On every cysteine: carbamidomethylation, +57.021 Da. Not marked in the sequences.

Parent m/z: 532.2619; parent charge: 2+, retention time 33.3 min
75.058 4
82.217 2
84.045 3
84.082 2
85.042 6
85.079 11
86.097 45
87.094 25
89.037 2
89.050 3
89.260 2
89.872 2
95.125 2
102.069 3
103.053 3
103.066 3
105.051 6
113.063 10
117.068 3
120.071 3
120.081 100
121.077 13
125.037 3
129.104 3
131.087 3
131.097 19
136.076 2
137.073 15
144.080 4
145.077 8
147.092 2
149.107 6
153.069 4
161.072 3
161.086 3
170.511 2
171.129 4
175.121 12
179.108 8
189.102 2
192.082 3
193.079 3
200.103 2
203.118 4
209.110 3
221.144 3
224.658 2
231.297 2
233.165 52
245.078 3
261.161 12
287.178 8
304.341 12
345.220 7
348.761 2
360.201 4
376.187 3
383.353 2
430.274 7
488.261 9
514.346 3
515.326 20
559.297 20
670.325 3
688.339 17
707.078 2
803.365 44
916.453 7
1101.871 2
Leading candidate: FLDEAQANR (confidence 99%)
PTMs: none | Chemical formula: C45H70N14O16 | Monoisotopic mass: 1062.5094 Da | Explained intensity: 55% | Bonds covered: 7 of 8 | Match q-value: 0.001 | Taxon: Anopheles gambiae | Neutral mass: 1062.509 Da
Ions assigned:
imm(E-18)	84.045
imm(L/I)	86.097
imm(F)	120.081
y1	175.121
AQ internal	200.103
a2	233.165
DE internal	245.078
b2	261.161
y3	360.201
b3	376.187
y4	488.261
y5	559.297
y6-18	670.325
y6	688.339
y7	803.365
y8	916.453

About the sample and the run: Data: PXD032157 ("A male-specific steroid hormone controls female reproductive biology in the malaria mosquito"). Organism: Anopheles gambiae str. PEST. Experimental condition: material: female atrium (lower reproductive tract); treatment: mated to unlabelled male; time: 24 hours post-mating; extract: pellet (insoluble fraction). The proteins were cleaved with trypsin. Which instrument and fragmentation? Q Exactive HF and HCD.